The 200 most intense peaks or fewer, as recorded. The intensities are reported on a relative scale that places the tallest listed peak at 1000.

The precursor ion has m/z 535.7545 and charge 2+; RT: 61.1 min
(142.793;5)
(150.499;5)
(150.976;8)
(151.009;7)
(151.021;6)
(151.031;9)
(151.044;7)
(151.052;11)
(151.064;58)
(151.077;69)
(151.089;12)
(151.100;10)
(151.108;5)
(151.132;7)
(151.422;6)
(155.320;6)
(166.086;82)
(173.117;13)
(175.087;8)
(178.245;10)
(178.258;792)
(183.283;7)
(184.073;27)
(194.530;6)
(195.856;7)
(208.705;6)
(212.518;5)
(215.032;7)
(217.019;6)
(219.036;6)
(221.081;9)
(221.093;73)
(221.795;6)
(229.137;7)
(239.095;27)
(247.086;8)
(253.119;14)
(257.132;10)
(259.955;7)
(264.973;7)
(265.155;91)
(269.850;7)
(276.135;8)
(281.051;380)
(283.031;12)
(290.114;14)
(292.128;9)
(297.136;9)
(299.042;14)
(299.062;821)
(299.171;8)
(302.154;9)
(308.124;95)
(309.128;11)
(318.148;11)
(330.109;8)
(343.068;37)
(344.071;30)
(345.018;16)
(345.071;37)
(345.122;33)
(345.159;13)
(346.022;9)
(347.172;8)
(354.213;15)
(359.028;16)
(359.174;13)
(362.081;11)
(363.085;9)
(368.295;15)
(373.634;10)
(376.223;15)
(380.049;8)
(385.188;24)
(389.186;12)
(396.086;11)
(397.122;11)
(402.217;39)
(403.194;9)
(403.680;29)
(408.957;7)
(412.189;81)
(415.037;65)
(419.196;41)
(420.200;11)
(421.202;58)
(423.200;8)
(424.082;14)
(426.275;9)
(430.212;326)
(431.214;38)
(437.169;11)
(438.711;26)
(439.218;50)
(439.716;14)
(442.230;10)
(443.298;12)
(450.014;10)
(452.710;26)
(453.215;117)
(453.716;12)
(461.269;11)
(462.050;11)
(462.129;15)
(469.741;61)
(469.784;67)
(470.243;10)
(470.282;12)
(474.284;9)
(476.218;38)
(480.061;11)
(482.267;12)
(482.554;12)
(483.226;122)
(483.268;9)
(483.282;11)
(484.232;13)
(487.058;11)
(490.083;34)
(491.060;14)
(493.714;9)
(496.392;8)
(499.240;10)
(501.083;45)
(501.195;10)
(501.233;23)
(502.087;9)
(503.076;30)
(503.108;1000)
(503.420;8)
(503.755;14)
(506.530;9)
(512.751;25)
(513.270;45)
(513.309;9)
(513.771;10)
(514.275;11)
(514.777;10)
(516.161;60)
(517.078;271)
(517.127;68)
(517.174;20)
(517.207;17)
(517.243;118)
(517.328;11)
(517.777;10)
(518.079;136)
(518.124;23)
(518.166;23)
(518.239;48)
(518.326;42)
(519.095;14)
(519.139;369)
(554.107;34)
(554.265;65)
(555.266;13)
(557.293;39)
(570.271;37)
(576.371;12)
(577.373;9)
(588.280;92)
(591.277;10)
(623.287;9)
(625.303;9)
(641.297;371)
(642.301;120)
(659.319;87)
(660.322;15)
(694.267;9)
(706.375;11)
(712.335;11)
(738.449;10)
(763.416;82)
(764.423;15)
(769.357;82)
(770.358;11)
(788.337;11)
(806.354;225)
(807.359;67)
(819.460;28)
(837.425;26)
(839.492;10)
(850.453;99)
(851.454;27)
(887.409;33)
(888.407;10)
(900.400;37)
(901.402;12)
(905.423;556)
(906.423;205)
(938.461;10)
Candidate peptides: {"AVMGASAAM(ox)VF": "99%"}
Calculated monoisotopic mass: 1069.4936 Da | Precursor mass error: +0.8 ppm | Matched intensity: 31% | Bond coverage: 9 of 10 | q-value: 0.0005 | Protein: V-type proton ATPase 16 kDa proteolipid subunit c (ATP6V0C, P27449) | Residues: 15-25 | Neutral mass: 1069.494 Da | Residues whose order the peaks leave open: A1-V2
Fragment assignments: [(166.086, "y(1)"), (265.155, "y(2)"), (302.154, "b(3)"), (318.148, "int AM(ox)V"), (359.174, "b(4)"), (389.186, "int AAM(ox)V"), (402.217, "a(5)"), (412.189, "y(3)"), (430.212, "b(5)"), (431.214, "b(5) 13C"), (483.226, "y(4)"), (484.232, "y(4) 13C"), (503.755, "p-CH4SO++"), (517.243, "b(6)"), (554.265, "y(5)"), (555.266, "y(5) 13C"), (570.271, "b(7)-H2O"), (588.280, "b(7)"), (623.287, "y(6)-H2O"), (641.297, "y(6)"), (642.301, "y(6) 13C"), (659.319, "b(8)"), (660.322, "b(8) 13C"), (712.335, "y(7)"), (769.357, "y(8)"), (770.358, "y(8) 13C"), (788.337, "b(9)-H2O"), (806.354, "b(9)"), (807.359, "b(9) 13C"), (887.409, "b(10)-H2O"), (888.407, "b(10)-H2O 13C"), (900.400, "y(9)"), (901.402, "y(9) 13C"), (905.423, "b(10)"), (906.423, "b(10) 13C")]

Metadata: Organism of origin: Homo sapiens. Experimental condition: material: brain tumor tissue; clinical group: medulloblastoma; extract: HLA class I immunoprecipitation (W6/32). The peptides were not produced by a protease digestion step. Peptides were fragmented with CID and the spectra were recorded on Orbitrap Fusion Lumos.